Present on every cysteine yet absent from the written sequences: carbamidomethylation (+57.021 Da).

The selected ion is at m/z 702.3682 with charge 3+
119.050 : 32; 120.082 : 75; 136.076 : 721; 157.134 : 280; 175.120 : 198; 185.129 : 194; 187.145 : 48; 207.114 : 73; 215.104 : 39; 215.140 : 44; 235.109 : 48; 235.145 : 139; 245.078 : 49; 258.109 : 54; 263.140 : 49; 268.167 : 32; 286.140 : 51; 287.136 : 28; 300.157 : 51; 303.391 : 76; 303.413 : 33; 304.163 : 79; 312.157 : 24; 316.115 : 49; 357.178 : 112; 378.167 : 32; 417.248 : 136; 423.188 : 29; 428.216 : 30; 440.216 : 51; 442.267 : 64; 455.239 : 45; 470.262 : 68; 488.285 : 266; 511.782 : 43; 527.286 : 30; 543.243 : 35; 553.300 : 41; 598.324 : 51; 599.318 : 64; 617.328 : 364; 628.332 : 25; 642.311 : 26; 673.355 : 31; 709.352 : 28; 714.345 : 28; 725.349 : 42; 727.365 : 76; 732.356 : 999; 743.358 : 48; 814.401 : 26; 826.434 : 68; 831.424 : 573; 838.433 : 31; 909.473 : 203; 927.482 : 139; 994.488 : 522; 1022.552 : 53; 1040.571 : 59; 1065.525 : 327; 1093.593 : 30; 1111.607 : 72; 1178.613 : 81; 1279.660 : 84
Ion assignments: 136.076: Imm-Y; 157.134: a2; 175.120: y1; 185.129: b2; 187.145: internal-TL-CO; 207.114: internal-AY-CO; 215.104: internal-VD; 215.140: internal-TL; 235.109: internal-AY; 235.145: internal-YV-CO; 245.078: internal-DE; 258.109: internal-QE; 263.140: internal-YV; 286.140: internal-LDG; 287.136: y2-NH3; 300.157: b3; 304.163: y2; 316.115: internal-DEA; 357.178: b4; 378.167: internal-YVD; 417.248: y3; 428.216: internal-GIQE; 442.267: a5; 470.262: b5; 488.285: y4; 598.324: b6; 599.318: y5-H2O; 617.328: y5; 709.352: b7-H2O; 714.345: y6-H2O; 727.365: b7; 732.356: y6; 814.401: y7-NH3; 826.434: b8; 831.424: y7; 909.473: b9-H2O; 927.482: b9; 994.488: y8; 1022.552: b10-H2O; 1040.571: b10; 1065.525: y9; 1093.593: b11-H2O; 1111.607: b11; 1178.613: y10; 1279.660: y11
First choice: ALDGIQEVTLAYVDEAIER - very strong
Modifications: none; Chemical formula: C92H149N23O33; Monoisotopic mass: 2104.0688 Da; Matched intensity: 90%; Backbone bonds with an ion: 17 of 18; Organism: Drosophila melanogaster; Measured neutral mass: 2104.083 Da

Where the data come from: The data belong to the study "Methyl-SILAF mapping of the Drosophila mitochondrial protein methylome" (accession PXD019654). Organism of origin: Drosophila melanogaster. The protein sample was treated with trypsin for digestion. The peptide ions were fragmented by HCD.